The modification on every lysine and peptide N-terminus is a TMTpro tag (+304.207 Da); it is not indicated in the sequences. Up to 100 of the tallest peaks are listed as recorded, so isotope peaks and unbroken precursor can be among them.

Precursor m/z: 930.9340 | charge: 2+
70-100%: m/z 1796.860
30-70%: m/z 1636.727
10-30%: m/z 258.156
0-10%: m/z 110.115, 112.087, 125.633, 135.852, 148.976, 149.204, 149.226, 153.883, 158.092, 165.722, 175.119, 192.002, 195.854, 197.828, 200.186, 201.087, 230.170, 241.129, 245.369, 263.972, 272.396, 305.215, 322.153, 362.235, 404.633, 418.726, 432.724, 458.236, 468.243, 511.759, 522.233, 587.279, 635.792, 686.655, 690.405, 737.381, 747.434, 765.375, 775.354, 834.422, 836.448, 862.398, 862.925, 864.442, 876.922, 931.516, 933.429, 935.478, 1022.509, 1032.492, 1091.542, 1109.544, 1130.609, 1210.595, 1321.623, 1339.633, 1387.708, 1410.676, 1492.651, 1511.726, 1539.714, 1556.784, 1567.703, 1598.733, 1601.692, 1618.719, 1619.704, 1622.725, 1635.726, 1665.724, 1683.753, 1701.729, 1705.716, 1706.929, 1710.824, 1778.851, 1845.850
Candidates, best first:
#1 Q[Ammonia-loss]EGYVASSTEAEM[Oxidation]R (confidence 70%)
Observed mass: 1859.853 Da
Marked peaks:
m/z 112.087: imm. R-NH3
m/z 158.092: y1-NH3
m/z 175.119: y1
m/z 258.156: y2-CH4SO
m/z 305.215: cleaved tag
m/z 322.153: y2
m/z 458.236: y4-CH4SO
m/z 522.233: y4
m/z 587.279: y5-CH4SO
m/z 737.381: a4
m/z 765.375: b4
m/z 775.354: y7-CH4SO
m/z 836.448: a5
m/z 864.442: b5
m/z 933.429: y9-CH4SO
m/z 935.478: b6
m/z 1022.509: b7
m/z 1032.492: y10-CH4SO
m/z 1091.542: b8-H2O
m/z 1109.544: b8
m/z 1210.595: b9
m/z 1321.623: b10-H2O
m/z 1339.633: b10
m/z 1410.676: b11
m/z 1511.726: a12
m/z 1539.714: b12

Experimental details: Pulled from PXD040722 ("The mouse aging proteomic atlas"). The sample was taken from Mus musculus. Proteomic atlas of aging across eight mouse tissues (aorta, brain, heart, kidney, liver, lung, gastrocnemius muscle, abdominal skin) from male mice aged 6, 15, 24 and 30 months, with 4 biological replicates per age. Whole-tissue lysates and, for five tissues, a low-soluble protein-enriched fraction were analysed with TMT16plex labelling, so each multiplexed run combines all ages. The sample: strain: C57BL/6J; genotype: wild type; mixed in run: ages 6, 15, 24 and 30 months. Digestion of the proteins employed trypsin. Instrument: Orbitrap Fusion Lumos.